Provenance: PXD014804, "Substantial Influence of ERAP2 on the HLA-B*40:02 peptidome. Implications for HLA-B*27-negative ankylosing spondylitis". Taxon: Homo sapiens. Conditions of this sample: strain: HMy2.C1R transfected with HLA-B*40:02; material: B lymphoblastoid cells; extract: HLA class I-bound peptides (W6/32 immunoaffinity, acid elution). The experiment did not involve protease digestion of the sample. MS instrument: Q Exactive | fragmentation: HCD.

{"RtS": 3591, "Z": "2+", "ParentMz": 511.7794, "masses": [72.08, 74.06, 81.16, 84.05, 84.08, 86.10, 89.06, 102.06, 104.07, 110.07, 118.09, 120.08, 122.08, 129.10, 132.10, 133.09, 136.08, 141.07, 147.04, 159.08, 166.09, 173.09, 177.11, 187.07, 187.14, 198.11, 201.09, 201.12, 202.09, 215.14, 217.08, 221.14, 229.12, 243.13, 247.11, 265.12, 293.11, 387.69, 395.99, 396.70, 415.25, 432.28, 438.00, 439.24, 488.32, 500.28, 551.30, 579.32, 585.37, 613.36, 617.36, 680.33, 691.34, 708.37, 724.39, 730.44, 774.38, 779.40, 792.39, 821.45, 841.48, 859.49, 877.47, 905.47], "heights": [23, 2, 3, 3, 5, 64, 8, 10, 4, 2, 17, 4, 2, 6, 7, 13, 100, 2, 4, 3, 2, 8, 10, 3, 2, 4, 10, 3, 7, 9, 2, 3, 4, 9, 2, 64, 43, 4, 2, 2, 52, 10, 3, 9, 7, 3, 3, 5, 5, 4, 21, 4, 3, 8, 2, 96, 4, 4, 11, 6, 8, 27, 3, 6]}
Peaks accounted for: 72.08 = V immonium, 74.06 = T immonium, 84.05 = E-H2O immonium, 86.10 = L/I immonium, 102.06 = E immonium, 118.09 = y1, 136.08 = Y immonium, 187.14 = TI-CO internal, 215.14 = TI internal, 243.13 = EI internal, 265.12 = a2, 293.11 = b2, 387.69 = b6-H2O++, 396.70 = b6++, 488.32 = y4, 500.28 = IERT internal, 617.36 = y5, 691.34 = b5, 730.44 = y6, 774.38 = b6-H2O, 792.39 = b6, 841.48 = y7-H2O, 859.49 = y7, 877.47 = a7, 905.47 = b7
Top candidate: YEIERTIV 99%
Modifications: none | Molecular formula: C46H75N11O15 | Calculated mass: 1021.5444 Da | Share of listed intensity explained: 69% | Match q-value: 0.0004 | Protein: Pre-mRNA-splicing factor SPF27 (BCAS2, O75934) | Location: 193-200 | Protein's organism: Homo sapiens | Observed mass: 1021.544 Da